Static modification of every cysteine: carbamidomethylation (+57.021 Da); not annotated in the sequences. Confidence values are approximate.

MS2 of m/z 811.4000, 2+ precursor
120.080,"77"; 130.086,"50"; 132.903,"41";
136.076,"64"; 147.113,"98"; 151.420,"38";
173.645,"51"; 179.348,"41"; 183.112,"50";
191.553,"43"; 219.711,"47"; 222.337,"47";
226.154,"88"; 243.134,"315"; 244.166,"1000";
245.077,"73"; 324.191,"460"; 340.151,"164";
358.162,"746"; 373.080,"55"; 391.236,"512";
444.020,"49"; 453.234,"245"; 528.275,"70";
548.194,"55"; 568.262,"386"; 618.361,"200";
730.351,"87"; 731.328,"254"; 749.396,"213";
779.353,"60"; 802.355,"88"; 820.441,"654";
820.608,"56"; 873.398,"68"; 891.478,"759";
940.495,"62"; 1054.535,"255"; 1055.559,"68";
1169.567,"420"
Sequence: [-18.0106]-EVLEDYAAMNLFPK
Estimated confidence: medium, 75%
Measured neutral mass: 1620.785 Da
Ion assignments: 244.166 = y2, 891.478 = y8, 358.162 = internal-LED, 820.441 = y7, 391.236 = y3, 324.191 = b3, 1169.567 = y10, 568.262 = b5, 243.134 = internal-LE, 1054.535 = y9, 731.328 = b6, 453.234 = b4, 749.396 = y6, 618.361 = y5, 340.151 = internal-LED-H2O, 147.113 = y1, 226.154 = y2-H2O, 802.355 = b7, 120.080 = F immonium, 245.077 = internal-ED, 873.398 = b8, 136.076 = Y immonium, 183.112 = a2, 130.086 = y1-NH3

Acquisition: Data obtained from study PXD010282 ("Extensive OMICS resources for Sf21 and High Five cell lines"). Species listed for the study: Spodoptera frugiperda and Trichoplusia ni. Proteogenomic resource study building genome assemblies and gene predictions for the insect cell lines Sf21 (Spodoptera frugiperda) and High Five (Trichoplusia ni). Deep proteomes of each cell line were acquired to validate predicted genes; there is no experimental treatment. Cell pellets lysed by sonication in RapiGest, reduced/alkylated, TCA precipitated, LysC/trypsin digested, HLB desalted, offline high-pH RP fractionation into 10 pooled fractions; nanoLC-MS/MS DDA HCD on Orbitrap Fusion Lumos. Conditions of this sample: strain: High Five; material: cells; extract: tryptic peptides, high pH reversed-phase prefractionated; method: MaxQuant Andromeda peak list, HCD FTMS. Digested with trypsin. Multiply charged fragments may be listed at their singly charged m/z, since the data were charge-deconvoluted.